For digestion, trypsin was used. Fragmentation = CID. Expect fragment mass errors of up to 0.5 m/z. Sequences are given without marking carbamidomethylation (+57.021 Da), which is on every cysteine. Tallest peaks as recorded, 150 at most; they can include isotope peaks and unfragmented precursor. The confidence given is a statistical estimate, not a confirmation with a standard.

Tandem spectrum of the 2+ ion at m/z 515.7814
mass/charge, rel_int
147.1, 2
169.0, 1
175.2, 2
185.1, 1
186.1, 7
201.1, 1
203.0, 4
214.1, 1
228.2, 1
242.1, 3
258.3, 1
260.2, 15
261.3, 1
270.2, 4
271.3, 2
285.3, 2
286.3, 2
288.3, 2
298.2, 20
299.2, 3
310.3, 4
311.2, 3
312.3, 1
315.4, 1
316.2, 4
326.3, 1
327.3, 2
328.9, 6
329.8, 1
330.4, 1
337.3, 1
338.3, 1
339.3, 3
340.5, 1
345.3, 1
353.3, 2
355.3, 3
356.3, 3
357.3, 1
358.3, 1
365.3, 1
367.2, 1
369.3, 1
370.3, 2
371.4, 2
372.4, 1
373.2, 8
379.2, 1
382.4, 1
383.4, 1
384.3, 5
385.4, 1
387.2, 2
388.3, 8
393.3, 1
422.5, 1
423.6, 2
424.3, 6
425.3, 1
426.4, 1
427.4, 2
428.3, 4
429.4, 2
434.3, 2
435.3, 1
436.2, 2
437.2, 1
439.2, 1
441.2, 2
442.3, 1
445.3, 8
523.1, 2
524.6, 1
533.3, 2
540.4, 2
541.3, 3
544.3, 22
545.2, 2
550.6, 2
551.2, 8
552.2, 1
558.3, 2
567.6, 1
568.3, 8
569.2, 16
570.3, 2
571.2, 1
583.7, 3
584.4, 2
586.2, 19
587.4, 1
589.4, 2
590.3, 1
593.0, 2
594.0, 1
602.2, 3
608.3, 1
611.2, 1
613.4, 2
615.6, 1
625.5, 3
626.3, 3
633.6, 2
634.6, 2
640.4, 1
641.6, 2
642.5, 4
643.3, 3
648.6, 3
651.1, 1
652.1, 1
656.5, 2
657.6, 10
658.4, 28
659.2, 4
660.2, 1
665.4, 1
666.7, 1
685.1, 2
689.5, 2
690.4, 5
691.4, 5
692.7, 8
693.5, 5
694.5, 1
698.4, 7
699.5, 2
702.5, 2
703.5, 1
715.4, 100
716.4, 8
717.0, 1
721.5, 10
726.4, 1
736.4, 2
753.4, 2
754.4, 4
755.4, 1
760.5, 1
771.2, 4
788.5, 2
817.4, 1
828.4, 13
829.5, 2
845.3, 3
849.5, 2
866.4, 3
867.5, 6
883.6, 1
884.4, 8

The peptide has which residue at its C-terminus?
Residue: lysine (K).

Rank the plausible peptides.
DSLGNVGQIK
Probability correct: 0.99
Other possibilities: nothing close

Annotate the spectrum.
- 715.4: y7
- 658.4: y6
- 544.3: y5
- 298.2: b3-H2O
- 586.2: b6
- 569.2: b6-NH3
- 260.2: y2
- 828.4: y8
- 884.4: b9
- 716.4: y7 iso1
- 445.3: y4
- 388.3: y3
- 568.3: b6-H2O
- 373.2: b4
- 698.4: y7-NH3
- 867.5: b9-NH3
- 203.0: b2
- 754.4: b8-NH3
- 316.2: b3
- 428.3: y4-NH3
- 659.2: y6 iso1
- 643.3: b7
- 355.3: b4-H2O
- 626.3: b7-NH3
- 866.4: b9-H2O
- 147.1: y1
- 370.3: y3-H2O
- 753.4: b8-H2O
- 829.5: y8 iso1
- 570.3: b6-NH3 iso1
- 699.5: y7-NH3 iso1
- 545.2: y5 iso1
- 755.4: b8-NH3 iso1
- 587.4: b6 iso1

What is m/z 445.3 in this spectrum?
mz=445.3; ion=y4; description=the last 4 residues (GQIK), charge 1+

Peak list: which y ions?
y1, y2, y3, y4, y5, y6, y7 and y8.